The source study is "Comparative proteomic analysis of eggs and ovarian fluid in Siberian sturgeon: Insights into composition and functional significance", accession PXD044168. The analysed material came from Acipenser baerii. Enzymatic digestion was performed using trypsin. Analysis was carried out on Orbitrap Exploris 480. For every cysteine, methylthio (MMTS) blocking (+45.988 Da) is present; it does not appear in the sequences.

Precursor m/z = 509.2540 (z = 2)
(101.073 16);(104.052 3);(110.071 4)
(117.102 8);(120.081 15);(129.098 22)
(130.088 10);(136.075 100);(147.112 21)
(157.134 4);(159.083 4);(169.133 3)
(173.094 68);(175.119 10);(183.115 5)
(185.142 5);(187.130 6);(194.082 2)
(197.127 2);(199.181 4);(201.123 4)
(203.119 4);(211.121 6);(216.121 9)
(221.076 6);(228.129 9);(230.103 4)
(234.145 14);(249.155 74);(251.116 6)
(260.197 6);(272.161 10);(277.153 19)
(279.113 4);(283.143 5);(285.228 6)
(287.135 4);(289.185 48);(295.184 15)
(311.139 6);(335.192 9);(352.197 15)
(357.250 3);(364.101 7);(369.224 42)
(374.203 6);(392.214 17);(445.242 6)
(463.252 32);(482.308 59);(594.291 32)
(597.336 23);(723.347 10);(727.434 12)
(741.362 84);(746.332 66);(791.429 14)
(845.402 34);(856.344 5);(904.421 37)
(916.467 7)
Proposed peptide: IYFMAGTSK, 0.90
Molecular formula: C47H72N10O13S; Calculated mass: 1016.5001 Da; Explained intensity: 39%; From protein: Endoplasmin (EOD39_4574, A0A444UI11); Protein positions: 480-488
Labelled peaks: imm. M (104.052); imm. F (120.081); y1-NH3 (130.088); imm. Y (136.075); y1 (147.112); y2 (234.145); b2 (277.153); int YF-CO (283.143); int YF (311.139); y3 (335.192); y4-H2O (374.203); y4 (392.214); y5-H2O (445.242); y5 (463.252); y6 (594.291); y7-H2O (723.347); y7 (741.362); y8 (904.421)
Probably mixed in: TAVCDIPPR (2+, m/z 509.25): b2 (173.094); y1 (175.119); b3 (272.161); y3 (369.224); y4 (482.308); y5 (597.336); y6 (746.332); y7 (845.402)